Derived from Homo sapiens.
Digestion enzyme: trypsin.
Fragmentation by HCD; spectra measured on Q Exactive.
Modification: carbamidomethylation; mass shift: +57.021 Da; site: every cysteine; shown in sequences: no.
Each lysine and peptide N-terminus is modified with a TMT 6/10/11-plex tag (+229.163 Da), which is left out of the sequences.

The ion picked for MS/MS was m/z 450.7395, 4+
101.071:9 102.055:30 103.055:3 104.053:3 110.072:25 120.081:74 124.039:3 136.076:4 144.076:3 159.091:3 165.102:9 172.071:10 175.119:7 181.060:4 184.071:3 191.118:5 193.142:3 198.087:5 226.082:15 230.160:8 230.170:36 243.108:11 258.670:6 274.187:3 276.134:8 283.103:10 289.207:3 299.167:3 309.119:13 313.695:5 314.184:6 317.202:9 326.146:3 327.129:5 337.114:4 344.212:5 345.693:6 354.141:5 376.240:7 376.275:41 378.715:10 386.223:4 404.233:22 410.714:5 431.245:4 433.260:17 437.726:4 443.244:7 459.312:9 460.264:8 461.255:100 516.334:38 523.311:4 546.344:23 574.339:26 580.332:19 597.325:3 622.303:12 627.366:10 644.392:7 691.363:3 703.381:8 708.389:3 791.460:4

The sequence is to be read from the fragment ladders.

With a charge of 4+, the precursor at m/z 450.7395 amounts to 1798.929 Da as a neutral molecule.

y-ion series, C-terminus onward, starting at 19.018 (water plus a proton):
y1 376.275: +357.257 = K(+229.16)
y2 523.311: +147.036 = M(+15.99)
y3 580.332: +57.021 = G
y4 708.389: +128.057 = Q
How far from the last y ion to MH+? 1091.55 = a gap that this step does not resolve

Stepping through the b ions from the N-terminus, beginning from a proton (1.007):
b1 317.202: +316.195 = S with the terminal +229.16
b2 404.233: +87.031 = S
b3 461.255: +57.022 = G
b4 574.339: +113.084 = L/I
b5 703.381: +129.042 = E

Across the two ladders, b 703.381 to the complement of y 708.389: 389.17 = a gap that this step does not resolve

Combined: SSGLE<389.17>QGM[Oxidation]K. These steps give only the mass of each gap. L is written for L/I.

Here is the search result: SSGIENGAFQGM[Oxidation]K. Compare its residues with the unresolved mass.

NGAF accounts for the 389.17 gap (calc. 389.170).
The peptide's calculated mass is 1798.929 Da.

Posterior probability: 99%
Assigned peaks: 101.071: immonium Q, 102.055: immonium E, 104.053: immonium M, 120.081: immonium F, 144.076: int(NG-CO), 172.071: int(NG), 230.170: cleaved tag, 243.108: int(NGA), 276.134: int(FQ), 289.207: a1, 317.202: b1, 376.240: a2, 376.275: y1, 386.223: b2-H2O, 404.233: b2, 433.260: a3, 443.244: b3-H2O, 459.312: y2-CH4SO, 461.255: b3, 516.334: y3-CH4SO, 523.311: y2, 546.344: a4, 574.339: b4, 580.332: y3, 644.392: y4-CH4SO, 691.363: y4-NH3, 703.381: b5, 708.389: y4, 791.460: y5-CH4SO